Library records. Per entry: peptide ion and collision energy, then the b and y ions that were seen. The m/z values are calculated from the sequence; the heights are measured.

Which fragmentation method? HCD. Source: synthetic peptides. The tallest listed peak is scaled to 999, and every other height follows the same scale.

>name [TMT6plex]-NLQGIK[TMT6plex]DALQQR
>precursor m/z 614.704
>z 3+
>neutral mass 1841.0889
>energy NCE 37
# mass	intensity	annotation
175.119	160	y1
303.178	20	y2
344.213	80	b1
431.236	20	y3
457.297	50	b2
544.320	40	y4
556.863	60	b6++
585.356	50	b3
614.377	609	b7++
615.357	999	y5
629.377	50	y9++
642.377	40	b4
649.895	140	b8++
693.407	60	y10++
706.437	110	b9++
730.384	140	y6
749.949	70	y11++
755.461	40	b5
770.467	80	b10++
834.496	90	b11++
1257.748	20	y9

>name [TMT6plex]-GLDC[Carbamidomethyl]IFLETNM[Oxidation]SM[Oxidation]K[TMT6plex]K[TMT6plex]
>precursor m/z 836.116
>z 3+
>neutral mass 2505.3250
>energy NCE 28
# mass	intensity	annotation
287.192	100	b1
367.270	100	y2++
376.276	400	y1
400.276	200	b2
440.788	100	y3++
484.304	100	y4++
515.303	999	b3
665.367	300	y7++
675.333	200	b4
786.430	100	y9++
788.417	400	b5
935.486	200	b6
996.522	200	y12++
1048.570	100	b7
1177.612	200	b8

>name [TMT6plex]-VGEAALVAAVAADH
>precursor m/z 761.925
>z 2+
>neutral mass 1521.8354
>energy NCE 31
# mass	intensity	annotation
156.077	999	y1
271.104	529	y2
329.239	110	b1
342.141	350	y3
386.260	30	b2
413.178	450	y4
512.246	150	y5
515.303	110	b3
583.283	70	y6
586.340	80	b4
654.321	80	y7
657.377	230	b5
770.461	480	b6
866.473	10	y9
869.529	410	b7
937.510	20	y10
940.567	330	b8
1008.547	20	y11
1011.604	460	b9
1110.672	290	b10
1181.709	200	b11
1194.611	50	y13
1252.746	90	b12
1367.773	270	b13

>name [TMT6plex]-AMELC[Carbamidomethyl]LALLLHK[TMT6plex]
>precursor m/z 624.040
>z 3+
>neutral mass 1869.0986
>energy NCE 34
# mass	intensity	annotation
257.171	509	y2++
301.207	30	b1
313.713	200	y3++
370.255	130	y4++
376.276	529	y1
426.797	100	y5++
432.248	30	b2
462.316	60	y6++
513.335	999	y2
518.858	10	y7++
561.290	140	b3
598.873	10	y8++
626.419	589	y3
655.415	10	y9++
674.374	240	b4
739.503	300	y4
747.922	20	b11++
834.405	380	b5
852.587	120	y5
923.624	90	y6
947.489	110	b6
1018.526	340	b7
1036.708	20	y7
1131.610	160	b8
1244.694	80	b9
1357.778	40	b10

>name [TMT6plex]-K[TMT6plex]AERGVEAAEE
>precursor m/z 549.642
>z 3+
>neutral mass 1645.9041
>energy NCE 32
# mass	intensity	annotation
148.060	999	y1
277.103	154	y2
614.874	423	b7++
650.393	576	b8++
685.911	999	b9++
750.433	922	b10++

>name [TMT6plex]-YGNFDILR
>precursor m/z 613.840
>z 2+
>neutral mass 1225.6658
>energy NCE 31
# mass	intensity	annotation
175.119	380	y1
288.203	30	y2
393.234	90	b1
401.287	709	y3
450.255	20	b2
516.314	20	y4
564.298	80	b3
663.382	20	y5
711.366	40	b4
777.425	20	y6
826.393	999	b5
834.447	150	y7
939.477	320	b6
1052.561	190	b7

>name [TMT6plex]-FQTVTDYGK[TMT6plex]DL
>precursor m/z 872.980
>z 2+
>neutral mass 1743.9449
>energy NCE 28
# mass	intensity	annotation
377.239	230	b1
505.297	200	b2
604.387	30	y3
606.345	140	b3
661.408	120	y4
684.864	10	y10++
705.413	170	b4
749.919	230	b9++
806.461	80	b5
807.432	999	b10++
824.472	579	y5
921.488	509	b6
939.498	80	y6
1040.546	190	y7
1084.551	40	b7
1139.615	70	y8
1141.573	10	b8
1240.662	100	y9
1368.721	100	y10